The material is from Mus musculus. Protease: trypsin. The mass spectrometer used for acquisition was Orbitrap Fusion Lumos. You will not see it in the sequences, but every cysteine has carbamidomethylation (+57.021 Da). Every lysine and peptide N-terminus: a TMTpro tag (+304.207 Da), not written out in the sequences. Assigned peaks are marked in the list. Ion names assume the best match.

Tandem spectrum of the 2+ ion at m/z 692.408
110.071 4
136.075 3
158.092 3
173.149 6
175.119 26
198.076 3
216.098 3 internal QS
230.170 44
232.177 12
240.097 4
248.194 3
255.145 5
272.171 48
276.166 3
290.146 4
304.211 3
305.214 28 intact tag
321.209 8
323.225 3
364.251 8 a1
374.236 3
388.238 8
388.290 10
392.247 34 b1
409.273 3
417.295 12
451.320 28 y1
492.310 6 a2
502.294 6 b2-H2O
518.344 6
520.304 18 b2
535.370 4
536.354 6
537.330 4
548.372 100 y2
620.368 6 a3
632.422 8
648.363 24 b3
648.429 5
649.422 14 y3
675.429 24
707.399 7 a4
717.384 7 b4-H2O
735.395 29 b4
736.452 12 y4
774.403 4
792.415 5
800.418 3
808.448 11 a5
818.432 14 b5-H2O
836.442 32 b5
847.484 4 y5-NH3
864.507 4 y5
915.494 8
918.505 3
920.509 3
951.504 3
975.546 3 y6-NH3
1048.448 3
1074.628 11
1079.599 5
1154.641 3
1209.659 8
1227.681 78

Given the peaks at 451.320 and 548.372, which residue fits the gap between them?
Observed 97.052, residue mass 97.053, matched to proline (P).

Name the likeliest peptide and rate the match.
SQQSTPK
Probability: 0.99

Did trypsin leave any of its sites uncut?
Count: 0.

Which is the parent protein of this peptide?
Bromodomain adjacent to zinc finger domain protein 1A (Baz1a, O88379), residues 1299 to 1305.